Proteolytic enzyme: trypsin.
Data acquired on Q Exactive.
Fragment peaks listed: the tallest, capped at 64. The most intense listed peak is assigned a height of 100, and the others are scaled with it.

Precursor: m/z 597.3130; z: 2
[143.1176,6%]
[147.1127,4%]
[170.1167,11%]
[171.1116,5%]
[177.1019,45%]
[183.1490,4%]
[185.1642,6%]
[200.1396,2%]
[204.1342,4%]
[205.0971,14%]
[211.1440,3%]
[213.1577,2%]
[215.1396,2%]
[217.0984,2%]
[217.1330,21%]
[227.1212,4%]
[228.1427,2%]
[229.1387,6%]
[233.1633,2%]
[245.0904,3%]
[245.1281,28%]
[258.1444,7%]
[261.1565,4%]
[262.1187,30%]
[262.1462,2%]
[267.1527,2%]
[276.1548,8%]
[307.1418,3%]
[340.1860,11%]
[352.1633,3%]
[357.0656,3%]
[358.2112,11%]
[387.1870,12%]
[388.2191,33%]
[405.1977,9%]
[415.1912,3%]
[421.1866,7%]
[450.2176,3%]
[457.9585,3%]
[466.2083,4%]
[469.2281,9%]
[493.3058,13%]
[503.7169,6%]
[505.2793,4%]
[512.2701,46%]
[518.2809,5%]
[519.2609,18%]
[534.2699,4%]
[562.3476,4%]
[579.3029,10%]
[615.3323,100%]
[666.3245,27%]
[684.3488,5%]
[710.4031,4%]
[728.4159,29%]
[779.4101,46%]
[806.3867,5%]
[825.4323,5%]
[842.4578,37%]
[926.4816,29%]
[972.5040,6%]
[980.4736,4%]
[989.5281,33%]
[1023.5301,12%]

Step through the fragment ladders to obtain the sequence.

Neutral precursor mass: 1192.611 Da, from m/z 597.3130 at charge 2+.

The y ions, taken from the C-terminus, build up from water plus a proton (19.018):
y1 147.1127: +128.0949 = K
y2 276.1548: +129.0421 = E
y3 405.1977: +129.0429 = E
y4 518.2809: +113.0832 = L/I
y5 615.3323: +97.0514 = P
y6 728.4159: +113.0836 = L/I
y7 842.4578: +114.0419 = N
y8 989.5281: +147.0703 = F
Mass difference, last y ion to MH+: 204.09 = a gap that may be F + G (this step gives no order)

We read the b series from the N-terminus, starting from a proton (1.007):
b2 205.0971: +204.0898 = a gap that may be F + G (this step gives no order)
b3 352.1633: +147.0662 = F
b4 466.2083: +114.0450 = N

What the steps support is <204.0898>FNLPLEEK; they leave the rest open. L stands for leucine or isoleucine, which have the same mass.

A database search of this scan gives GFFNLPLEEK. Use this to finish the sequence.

GF accounts for the 204.0898 gap (calc. 204.090).
The whole peptide comes to 1192.613 Da, against 1192.611 measured.

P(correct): 0.99
Peak identities:
m/z 147.11: y1
m/z 276.15: y2
m/z 405.20: y3
m/z 518.28: y4
m/z 615.33: y5
m/z 728.42: y6
m/z 842.46: y7
m/z 989.53: y8
m/z 205.10: b2
m/z 352.16: b3
m/z 466.21: b4
m/z 258.14: y2-H2O
m/z 387.19: y3-H2O
m/z 710.40: y6-H2O
m/z 825.43: y7-NH3
m/z 972.50: y8-NH3
m/z 177.10: a2
m/z 183.15: internal LP-CO
m/z 211.14: internal LP
m/z 262.12: internal FN
m/z 340.19: internal PLE
m/z 469.23: internal PLEE
Likely also present: VAPFLFMPSGK, 2+, precursor 597.32. Ions: b2 171.11, y2 204.13, y4 388.22, y5 519.26, y6 666.32, y7 779.41, y8 926.48, y9 1023.53